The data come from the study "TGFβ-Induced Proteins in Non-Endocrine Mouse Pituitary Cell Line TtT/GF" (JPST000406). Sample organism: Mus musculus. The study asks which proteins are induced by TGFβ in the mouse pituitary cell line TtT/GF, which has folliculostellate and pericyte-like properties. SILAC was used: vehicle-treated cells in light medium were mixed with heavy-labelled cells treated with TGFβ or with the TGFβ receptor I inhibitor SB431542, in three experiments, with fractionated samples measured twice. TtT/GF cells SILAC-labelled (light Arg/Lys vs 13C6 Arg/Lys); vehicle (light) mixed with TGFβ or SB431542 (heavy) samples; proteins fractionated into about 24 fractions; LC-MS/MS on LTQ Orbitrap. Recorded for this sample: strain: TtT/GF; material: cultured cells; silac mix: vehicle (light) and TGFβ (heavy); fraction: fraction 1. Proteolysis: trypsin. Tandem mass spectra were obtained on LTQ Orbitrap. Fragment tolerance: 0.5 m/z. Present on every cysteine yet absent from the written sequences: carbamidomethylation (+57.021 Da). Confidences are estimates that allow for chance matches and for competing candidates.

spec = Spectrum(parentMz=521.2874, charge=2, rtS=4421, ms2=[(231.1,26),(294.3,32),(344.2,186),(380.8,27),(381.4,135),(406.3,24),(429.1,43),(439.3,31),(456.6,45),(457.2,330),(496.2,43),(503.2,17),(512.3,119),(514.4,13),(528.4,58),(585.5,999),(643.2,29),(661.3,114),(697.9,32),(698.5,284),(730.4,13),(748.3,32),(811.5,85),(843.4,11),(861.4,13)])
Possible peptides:
* DDLLGFSLR[+6.0201] (0.99)
Mods: a heavy SILAC label on R9 | Molecular formula: C40[13C]6H74N12O15 | Theoretical neutral mass: 1040.5598 Da | Error: +0.4 ppm | Share of listed intensity explained: 94% | Protein's organism: Mus musculus | Neutral mass: 1040.560 Da
Interpreted peaks:
mz,ion
294.3,y2
381.4,y3
528.4,y4
585.5,y5
698.5,y6
811.5,y7
406.3,y7^2
231.1,b2
344.2,b3
457.2,b4
514.4,b5
661.3,b6
748.3,b7
861.4,b8
439.3,b4-H2O
496.2,b5-H2O
643.2,b6-H2O
730.4,b7-H2O
843.4,b8-H2O
512.3,precursor-H2O^2